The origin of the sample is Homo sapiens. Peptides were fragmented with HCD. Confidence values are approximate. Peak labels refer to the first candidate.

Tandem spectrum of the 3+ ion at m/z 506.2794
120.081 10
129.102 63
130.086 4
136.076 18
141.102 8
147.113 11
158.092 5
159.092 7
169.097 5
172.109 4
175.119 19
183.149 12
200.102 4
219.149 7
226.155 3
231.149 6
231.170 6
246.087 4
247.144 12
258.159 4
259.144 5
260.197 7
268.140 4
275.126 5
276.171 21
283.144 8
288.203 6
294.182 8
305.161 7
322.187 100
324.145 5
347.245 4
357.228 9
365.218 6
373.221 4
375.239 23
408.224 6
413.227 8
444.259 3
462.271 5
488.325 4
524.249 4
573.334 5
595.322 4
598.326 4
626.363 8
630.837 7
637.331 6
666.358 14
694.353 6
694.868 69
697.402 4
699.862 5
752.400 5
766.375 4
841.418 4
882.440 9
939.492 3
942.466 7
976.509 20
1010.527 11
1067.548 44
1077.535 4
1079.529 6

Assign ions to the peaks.
ion	m/z
b3-H2O++	120.08
y1-NH3	158.09
b2-NH3	169.10
y1	175.12
int(GAA)	200.10
y2-NH3	305.16
y2	322.19
y4	524.25
y10++	595.32
b12++	598.33
y11++	630.84
y5	637.33
y12++	666.36
y13++	694.87
y6	766.38
y8	976.51

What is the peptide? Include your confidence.
KGAAGRPLELSDFR
Certainty: 99%

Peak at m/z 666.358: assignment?
It is y12++ at m/z 666.358: the last 12 residues (AAGRPLELSDFR), charge 2+.

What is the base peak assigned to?
The signal at m/z 322.187 is annotated y2: the last 2 residues (FR), charge 1+.

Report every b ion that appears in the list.
b12.

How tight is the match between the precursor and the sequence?
The computed m/z is 506.2792; the error is therefore +0.4 ppm.